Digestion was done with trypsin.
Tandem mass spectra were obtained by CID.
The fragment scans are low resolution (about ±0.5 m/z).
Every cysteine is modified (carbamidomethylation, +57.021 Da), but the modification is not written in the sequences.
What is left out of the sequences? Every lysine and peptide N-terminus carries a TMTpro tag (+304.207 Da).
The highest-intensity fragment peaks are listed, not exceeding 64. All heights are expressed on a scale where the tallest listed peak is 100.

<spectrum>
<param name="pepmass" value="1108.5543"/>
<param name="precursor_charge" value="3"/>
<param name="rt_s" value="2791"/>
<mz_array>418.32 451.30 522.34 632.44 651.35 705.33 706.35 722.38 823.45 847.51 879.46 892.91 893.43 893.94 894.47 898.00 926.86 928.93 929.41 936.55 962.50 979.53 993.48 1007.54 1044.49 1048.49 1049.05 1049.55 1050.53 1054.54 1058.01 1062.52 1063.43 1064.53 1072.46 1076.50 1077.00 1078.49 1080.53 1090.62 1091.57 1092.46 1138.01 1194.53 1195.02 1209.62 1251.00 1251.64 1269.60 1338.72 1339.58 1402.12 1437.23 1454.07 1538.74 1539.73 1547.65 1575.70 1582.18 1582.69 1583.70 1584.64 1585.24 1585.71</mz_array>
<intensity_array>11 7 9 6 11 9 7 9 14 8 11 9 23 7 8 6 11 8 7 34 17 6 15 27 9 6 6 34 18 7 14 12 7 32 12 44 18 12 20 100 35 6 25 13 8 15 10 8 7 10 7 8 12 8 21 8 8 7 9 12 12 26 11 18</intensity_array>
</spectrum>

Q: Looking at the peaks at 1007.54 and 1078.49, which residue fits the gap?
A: Gap: 70.95 | Match: alanine (A) | Residue mass: 71.04

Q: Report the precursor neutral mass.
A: The value is 3322.641 Da, the product of (m/z − 1.00728) and 3.

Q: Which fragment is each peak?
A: 451.30 is y1 +K | 522.34 is y2 +A | 651.35 is y3 +E | 722.38 is y4 +A | 823.45 is y5 +T | 1049.55 is y7 +PE | 1209.62 is y8 +C | 1338.72 is y9 +E | 1538.74 is y11 +AE | 1194.53 is y16++ | 418.32 is b1 +L | 936.55 is b6 | 1007.54 is b7 +A | 1078.49 is b8 +A | 893.43 is b11++ +CKD | 928.93 is b12++ +A | 993.48 is b13++ +E | 1058.01 is b14++ +E | 1138.01 is b15++ +C | 1251.00 is b17++ +PE | 1437.23 is b21++ | 705.33 is y4-NH3 | 1049.05 is b14-H2O++ | 979.53 is a7 | 1050.53 is y7 iso1 | 1339.58 is y9 iso1 | 1539.73 is y11 iso1

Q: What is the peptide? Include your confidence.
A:
  LSTSQDAACKDAEECPETAEAK - confident